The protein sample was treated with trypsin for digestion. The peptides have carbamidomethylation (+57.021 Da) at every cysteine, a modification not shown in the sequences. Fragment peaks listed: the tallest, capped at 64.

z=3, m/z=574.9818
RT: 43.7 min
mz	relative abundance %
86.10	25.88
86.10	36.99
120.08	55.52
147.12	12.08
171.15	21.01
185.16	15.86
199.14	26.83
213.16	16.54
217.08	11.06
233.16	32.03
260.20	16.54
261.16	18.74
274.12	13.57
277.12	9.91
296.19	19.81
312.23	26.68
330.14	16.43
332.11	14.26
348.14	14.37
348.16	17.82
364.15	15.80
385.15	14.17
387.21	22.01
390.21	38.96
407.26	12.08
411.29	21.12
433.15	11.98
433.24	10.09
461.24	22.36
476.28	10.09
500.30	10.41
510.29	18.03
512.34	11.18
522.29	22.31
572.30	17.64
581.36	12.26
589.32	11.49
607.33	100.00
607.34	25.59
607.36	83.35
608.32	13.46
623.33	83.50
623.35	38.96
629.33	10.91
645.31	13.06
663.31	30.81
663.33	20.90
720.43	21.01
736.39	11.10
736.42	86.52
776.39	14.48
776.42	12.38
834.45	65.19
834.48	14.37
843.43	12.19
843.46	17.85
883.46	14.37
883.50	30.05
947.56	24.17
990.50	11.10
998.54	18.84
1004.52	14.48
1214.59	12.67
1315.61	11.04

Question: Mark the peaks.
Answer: L/I immonium at 86.10, F immonium at 120.08, a2 at 233.16, y2 at 260.20, b2 at 261.16, int(ICL) at 387.21, b3 at 390.21, int(LPSY) at 461.24, y4 at 510.29, y5-H2O at 589.32, y5 at 607.34, b5-H2O at 645.31, b5 at 663.31, y6 at 720.43, b6 at 776.39, y7 at 834.48, y8 at 947.56

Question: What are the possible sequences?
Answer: LFEICLLNLPSYIK
Reliability: high, 99%

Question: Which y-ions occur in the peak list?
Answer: y2, y4, y5, y6, y7 and y8.